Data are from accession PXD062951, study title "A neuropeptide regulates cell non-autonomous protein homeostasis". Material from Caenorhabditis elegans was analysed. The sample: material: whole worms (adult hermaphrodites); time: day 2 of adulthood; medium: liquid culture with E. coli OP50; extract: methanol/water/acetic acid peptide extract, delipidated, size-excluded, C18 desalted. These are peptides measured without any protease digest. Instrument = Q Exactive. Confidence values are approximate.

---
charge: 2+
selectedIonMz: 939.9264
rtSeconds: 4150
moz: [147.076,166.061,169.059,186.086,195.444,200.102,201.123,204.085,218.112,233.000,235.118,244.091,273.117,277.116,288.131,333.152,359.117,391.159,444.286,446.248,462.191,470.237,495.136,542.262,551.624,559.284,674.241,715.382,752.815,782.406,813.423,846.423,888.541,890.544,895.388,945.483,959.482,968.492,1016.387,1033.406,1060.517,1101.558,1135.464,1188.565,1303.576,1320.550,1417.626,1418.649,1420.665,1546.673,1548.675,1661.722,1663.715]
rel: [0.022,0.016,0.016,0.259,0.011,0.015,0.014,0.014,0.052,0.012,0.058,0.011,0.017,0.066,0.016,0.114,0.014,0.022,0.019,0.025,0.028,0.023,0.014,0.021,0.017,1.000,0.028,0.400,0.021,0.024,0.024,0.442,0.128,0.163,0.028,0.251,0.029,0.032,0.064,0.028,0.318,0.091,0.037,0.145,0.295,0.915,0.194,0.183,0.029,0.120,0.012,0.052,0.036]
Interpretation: ANFENDQDVMRPPFQA
Estimated confidence: near certain
Modifications: none
Elemental formula: C81H119N23O27S
Precursor mass error: +0.9 ppm
From protein: Neuropeptide-Like Protein (nlp-17, O62455)
Location: 20-35
Species: Caenorhabditis elegans
Observed mass: 1877.838 Da
Peak assignments: 218.11 is y2+, 559.28 is y5+, 715.38 is y6+, 846.42 is y7+, 945.48 is y8+, 1060.52 is y9+, 1188.57 is y10+, 1303.58 is y11+, 1546.67 is y13+, 186.09 is b2+, 333.15 is b3+, 462.19 is b4+, 1033.41 is b9+, 1320.55 is b11+, 1417.63 is b12+, 1661.72 is b14+, 895.39 is b15++, 200.10 is y2-H2O+, 542.26 is y5-NH3+, 169.06 is b2-NH3+, 674.24 is b6-NH3+, 1016.39 is b9-NH3+, 244.09 is int(EN), 277.12 is int(FE), 359.12 is int(END), 391.16 is int(NFE), 470.24 is int(PPFQ)